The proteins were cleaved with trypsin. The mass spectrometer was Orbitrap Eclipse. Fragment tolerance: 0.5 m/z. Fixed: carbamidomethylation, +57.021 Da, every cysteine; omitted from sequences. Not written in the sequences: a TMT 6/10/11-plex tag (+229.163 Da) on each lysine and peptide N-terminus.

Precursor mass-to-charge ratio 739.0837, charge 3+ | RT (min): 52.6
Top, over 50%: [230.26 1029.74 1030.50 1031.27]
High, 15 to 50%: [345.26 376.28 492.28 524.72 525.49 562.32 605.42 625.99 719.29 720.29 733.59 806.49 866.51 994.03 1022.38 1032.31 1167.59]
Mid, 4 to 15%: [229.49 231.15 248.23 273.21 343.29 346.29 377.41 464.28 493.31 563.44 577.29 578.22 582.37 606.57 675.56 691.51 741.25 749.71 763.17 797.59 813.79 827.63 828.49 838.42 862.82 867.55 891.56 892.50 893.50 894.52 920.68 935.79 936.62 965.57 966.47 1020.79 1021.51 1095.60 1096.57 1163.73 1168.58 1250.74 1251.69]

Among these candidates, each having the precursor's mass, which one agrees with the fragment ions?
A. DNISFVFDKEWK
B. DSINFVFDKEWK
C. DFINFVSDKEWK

DFINFVSDKEWK, labeled C. Matches (b and y ions) = 14 for A, 15 for B and 21 for C.

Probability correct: 99%
Interpreted peaks:
345.26: b1
376.28: y1
377.41: y1 13C
464.28: a2
492.28: b2
493.31: b2 13C
524.72: y4++
562.32: y2
563.44: y2 13C
577.29: a3
582.37: y5++
605.42: b3
606.57: b3 13C
625.99: y6++
675.56: y7++
691.51: y3
719.29: b4
763.17: b9++
827.63: b10++
862.82: y10++
866.51: b5
920.68: b11++
965.57: b6
966.47: b6 13C
1163.73: y5
1167.59: b8
1168.58: b8 13C
1250.74: y6
1251.69: y6 13C